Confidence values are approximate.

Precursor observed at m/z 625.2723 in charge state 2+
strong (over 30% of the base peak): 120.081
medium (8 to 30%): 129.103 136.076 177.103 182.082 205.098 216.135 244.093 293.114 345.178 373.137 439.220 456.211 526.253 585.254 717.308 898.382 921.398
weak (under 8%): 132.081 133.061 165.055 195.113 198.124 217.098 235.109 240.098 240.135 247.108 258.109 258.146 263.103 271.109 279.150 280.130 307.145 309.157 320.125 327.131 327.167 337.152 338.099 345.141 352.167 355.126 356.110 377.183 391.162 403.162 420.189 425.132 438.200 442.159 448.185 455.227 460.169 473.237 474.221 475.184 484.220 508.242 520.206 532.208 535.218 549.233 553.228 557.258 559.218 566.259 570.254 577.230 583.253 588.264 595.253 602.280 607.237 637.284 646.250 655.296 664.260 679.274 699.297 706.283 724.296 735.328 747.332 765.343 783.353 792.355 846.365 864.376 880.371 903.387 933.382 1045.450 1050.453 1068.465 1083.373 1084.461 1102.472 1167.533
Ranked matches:
- FGFDQESKEY, 0.99
Formula: C57H76N12O20
Explained intensity: 70%
Source protein: Large ribosomal subunit protein uL18 (rpl-5, P49405)
Position in protein: 180-189
Order not shown by the fragments: K8-E9
Peaks accounted for: 182.082: y1 | 439.220: y3 | 526.253: y4 | 655.296: y5 | 783.353: y6 | 898.382: y7 | 1045.450: y8 | 1102.472: y9 | 205.098: b2 | 352.167: b3 | 595.253: b5 | 724.296: b6 | 1068.465: b9 | 293.114: y2-H2O | 508.242: y4-H2O | 637.284: y5-H2O | 765.343: y6-H2O | 880.371: y7-H2O | 1084.461: y9-H2O | 706.283: b6-H2O | 1050.453: b9-H2O | 177.103: a2 | 198.124: internal SK-H2O | 216.135: internal SK | 235.109: internal FD-CO | 240.098: internal QE-H2O | 240.135: internal KE-H2O | 244.093: internal DQ | 258.109: internal QE | 258.146: internal KE | 263.103: internal FD | 320.125: internal GFD | 327.131: internal QES-H2O | 327.167: internal ESK-H2O | 345.141: internal QES | 345.178: internal ESK | 355.126: internal DQE-H2O | 373.137: internal DQE | 391.162: internal FDQ | 448.185: internal GFDQ | 460.169: internal DQES | 473.237: internal QESK | 474.221: internal ESKE | 520.206: internal FDQE | 120.081: imm F | 136.076: imm Y

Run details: This one is from Caenorhabditis elegans. Sample details: strain: syp-4::ha(ie29); gfp::cosa-1(meIs8); genotype: HA-tagged SYP-4, GFP-tagged COSA-1; material: meiotic nuclei from germline; time: young adult (48 hours after L1); medium: peptone-enriched nematode growth medium with E. coli OP50; treatment: bait: anti-HA antibody (SYP-4::HA); extract: anti-HA immunoprecipitation, in-gel digestion. Peptides were produced with chymotrypsin as the protease.